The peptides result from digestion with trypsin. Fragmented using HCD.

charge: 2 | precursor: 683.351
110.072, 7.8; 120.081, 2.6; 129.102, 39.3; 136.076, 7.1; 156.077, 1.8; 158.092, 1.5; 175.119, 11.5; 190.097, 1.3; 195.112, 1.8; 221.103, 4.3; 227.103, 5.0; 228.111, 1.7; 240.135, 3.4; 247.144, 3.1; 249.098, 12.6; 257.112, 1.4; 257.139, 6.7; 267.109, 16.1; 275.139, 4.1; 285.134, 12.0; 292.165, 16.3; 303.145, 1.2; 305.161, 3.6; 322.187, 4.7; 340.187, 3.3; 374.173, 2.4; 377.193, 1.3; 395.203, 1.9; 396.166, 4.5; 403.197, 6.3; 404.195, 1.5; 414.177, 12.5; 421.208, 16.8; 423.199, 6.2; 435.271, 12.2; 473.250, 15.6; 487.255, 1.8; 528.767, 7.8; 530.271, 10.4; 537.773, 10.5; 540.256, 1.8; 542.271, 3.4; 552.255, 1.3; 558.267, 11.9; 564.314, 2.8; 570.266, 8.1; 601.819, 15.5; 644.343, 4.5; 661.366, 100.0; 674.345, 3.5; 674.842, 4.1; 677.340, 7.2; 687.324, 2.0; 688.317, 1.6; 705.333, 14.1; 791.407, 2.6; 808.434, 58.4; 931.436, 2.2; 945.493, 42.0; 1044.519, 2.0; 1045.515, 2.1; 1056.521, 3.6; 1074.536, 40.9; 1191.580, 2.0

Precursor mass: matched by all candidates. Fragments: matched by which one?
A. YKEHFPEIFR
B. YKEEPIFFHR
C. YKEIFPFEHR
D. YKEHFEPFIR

A, sequence YKEHFPEIFR. b and y ions matched in the spectrum: 18 for A, 9 for B, 9 for C and 15 for D.

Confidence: 0.99
Interpreted peaks:
110.072: imm. H
120.081: imm. F
136.076: imm. Y
158.092: y(1)-NH3
175.119: y(1)
227.103: internal PE
249.098: internal EH-H2O
257.139: internal HF-CO
267.109: internal EH
275.139: b(2)-NH3
285.134: internal HF
292.165: b(2)
305.161: y(2)-NH3
322.187: y(2)
340.187: internal PEI
374.173: internal FPE
377.193: internal KEH-H2O
395.203: internal KEH
396.166: internal EHF-H2O
403.197: b(3)-H2O
414.177: internal EHF
421.208: b(3)
435.271: y(3)
473.250: y(7)^2+
487.255: internal FPEI
528.767: y(8)-H2O^2+
530.271: a(4)
537.773: y(8)^2+
540.256: b(4)-H2O
542.271: internal KEHF
558.267: b(4)
564.314: y(4)
601.819: y(9)^2+
644.343: y(5)-NH3
661.366: y(5)
674.345: precursor-H2O^2+
674.842: precursor-NH3^2+
677.340: a(5)
687.324: b(5)-H2O
705.333: b(5)
791.407: y(6)-NH3
808.434: y(6)
931.436: b(7)
945.493: y(7)
1044.519: b(8)
1045.515: b(8) isotope
1056.521: y(8)-H2O
1074.536: y(8)
1191.580: b(9)